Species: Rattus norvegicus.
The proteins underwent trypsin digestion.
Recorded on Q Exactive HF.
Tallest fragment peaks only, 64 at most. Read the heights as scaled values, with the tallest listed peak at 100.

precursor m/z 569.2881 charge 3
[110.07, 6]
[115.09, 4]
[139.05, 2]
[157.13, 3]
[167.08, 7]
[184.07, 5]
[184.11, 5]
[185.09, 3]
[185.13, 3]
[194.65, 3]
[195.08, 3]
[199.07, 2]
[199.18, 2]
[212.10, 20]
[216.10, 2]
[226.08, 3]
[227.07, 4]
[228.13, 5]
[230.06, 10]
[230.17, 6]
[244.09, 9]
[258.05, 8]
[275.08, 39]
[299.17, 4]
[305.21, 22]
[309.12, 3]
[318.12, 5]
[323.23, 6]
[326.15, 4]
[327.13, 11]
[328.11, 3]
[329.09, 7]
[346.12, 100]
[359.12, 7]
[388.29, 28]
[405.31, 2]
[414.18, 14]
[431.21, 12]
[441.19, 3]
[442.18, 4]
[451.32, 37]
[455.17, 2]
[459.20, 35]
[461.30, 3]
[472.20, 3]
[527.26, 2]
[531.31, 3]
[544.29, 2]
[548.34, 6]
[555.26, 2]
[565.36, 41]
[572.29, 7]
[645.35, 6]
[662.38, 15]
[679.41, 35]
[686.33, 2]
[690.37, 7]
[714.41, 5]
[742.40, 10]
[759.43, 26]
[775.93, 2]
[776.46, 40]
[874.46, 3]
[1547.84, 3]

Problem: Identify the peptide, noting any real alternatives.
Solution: C[Carbamidomethyl]NAIINEDPNNK[TMTpro] [99%]

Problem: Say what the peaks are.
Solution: 157.13 [int AI-CO] | 184.11 [int PN-CO] | 185.13 [int AI] | 212.10 [int PN] | 216.10 [int NE-CO] | 226.08 [int NE-H2O] | 228.13 [int IN] | 244.09 [int NE] | 258.05 [b2-NH3] | 275.08 [b2] | 299.17 [int NAI] | 305.21 [cleaved tag] | 318.12 [a3] | 326.15 [int PNN] | 327.13 [int DPN] | 328.11 [b3-H2O] | 329.09 [b3-NH3] | 346.12 [b3] | 359.12 [int NED] | 431.21 [a4] | 441.19 [b4-H2O] | 442.18 [b4-NH3] | 451.32 [y1] | 459.20 [b4] | 472.20 [int INED] | 544.29 [a5] | 548.34 [y2-NH3] | 555.26 [b5-NH3] | 565.36 [y2] | 572.29 [b5] | 662.38 [y3-NH3] | 679.41 [y3] | 686.33 [b6] | 759.43 [y4-NH3] | 776.46 [y4] | 874.46 [y5-NH3]

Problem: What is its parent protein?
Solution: Kinesin-like protein KIF1A (Kif1a, F1M4A4), residues 356 to 367.

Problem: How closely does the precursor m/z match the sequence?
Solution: Referenced to the computed m/z of 569.2881, the error is -0.1 ppm.

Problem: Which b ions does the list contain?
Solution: b2, b3, b4, b5 and b6.

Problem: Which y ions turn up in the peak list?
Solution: y1, y2, y3 and y4.